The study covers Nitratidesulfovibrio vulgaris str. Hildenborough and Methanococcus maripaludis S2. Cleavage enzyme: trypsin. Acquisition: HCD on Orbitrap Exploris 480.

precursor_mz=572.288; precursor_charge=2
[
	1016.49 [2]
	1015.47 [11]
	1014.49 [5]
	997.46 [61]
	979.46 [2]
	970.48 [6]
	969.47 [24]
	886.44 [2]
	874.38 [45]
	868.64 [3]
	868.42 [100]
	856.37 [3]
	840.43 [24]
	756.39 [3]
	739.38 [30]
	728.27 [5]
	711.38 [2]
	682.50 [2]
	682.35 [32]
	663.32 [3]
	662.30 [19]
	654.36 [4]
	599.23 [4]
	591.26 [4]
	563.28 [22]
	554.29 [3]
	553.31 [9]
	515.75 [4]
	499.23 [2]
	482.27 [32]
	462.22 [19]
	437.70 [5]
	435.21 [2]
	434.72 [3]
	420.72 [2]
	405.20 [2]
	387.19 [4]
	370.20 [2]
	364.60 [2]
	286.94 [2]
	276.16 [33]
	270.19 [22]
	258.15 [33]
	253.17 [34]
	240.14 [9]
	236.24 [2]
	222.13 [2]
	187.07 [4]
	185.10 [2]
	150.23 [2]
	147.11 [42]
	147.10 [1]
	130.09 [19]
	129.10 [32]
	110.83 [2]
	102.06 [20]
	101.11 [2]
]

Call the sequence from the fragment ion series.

Precursor m/z = 572.288, charge = 2+, neutral mass = 1142.561 Da.

y series | from C-terminus | start H2O + H+ (19.018):
y1 147.11: +128.09 = K
y2 276.16: +129.05 = E
y3 405.20: +129.04 = E
y4 462.22: +57.02 = G
y5 591.26: +129.04 = E
y6 662.30: +71.04 = A
y8 874.38: +212.08 = a gap that may be D + P (this step gives no order)
From the last y ion to the intact peptide (MH+): 269.19 = a gap that may be L/I + R (this step gives no order)

b series, read from the N-terminus, starting from a proton (1.007):
b2 270.19: +269.18 = a gap that may be L/I + R (this step gives no order)
b4 482.27: +212.08 = a gap that may be D + P (this step gives no order)
b5 553.31: +71.04 = A
b6 682.35: +129.04 = E
b7 739.38: +57.03 = G
b8 868.42: +129.04 = E
b9 997.46: +129.04 = E
Subtract the last b ion from the whole peptide (MH+, less water): 128.10 = K

Combined: <269.18><212.08>AEGEEK. These steps give only the mass of each gap.

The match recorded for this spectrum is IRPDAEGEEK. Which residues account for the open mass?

IR accounts for the 269.18 gap (calc. 269.185).
PD accounts for the 212.08 gap (calc. 212.080).
Whole peptide: calculated 1142.557 Da, measured 1142.561.

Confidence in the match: 99%
Fragment ions: 101.11 Imm-K, 102.06 Imm-E, 129.10 y1-H2O, 130.09 y1-NH3, 147.11 y1, 187.07 DA internal, 253.17 b2-NH3, 258.15 y2-H2O, 270.19 b2, 276.16 y2, 370.20 b7^2+, 387.19 y3-H2O, 405.20 y3, 434.72 b8^2+, 437.70 y8^2+, 462.22 y4, 482.27 b4, 499.23 b9^2+, 515.75 y9^2+, 553.31 b5, 563.28 precursor-H2O^2+, 591.26 y5, 599.23 PDAEGE internal, 654.36 a6, 662.30 y6, 682.35 b6, 711.38 a7, 739.38 b7, 840.43 a8, 856.37 y8-H2O, 868.42 b8, 874.38 y8, 969.47 a9, 979.46 b9-H2O, 997.46 b9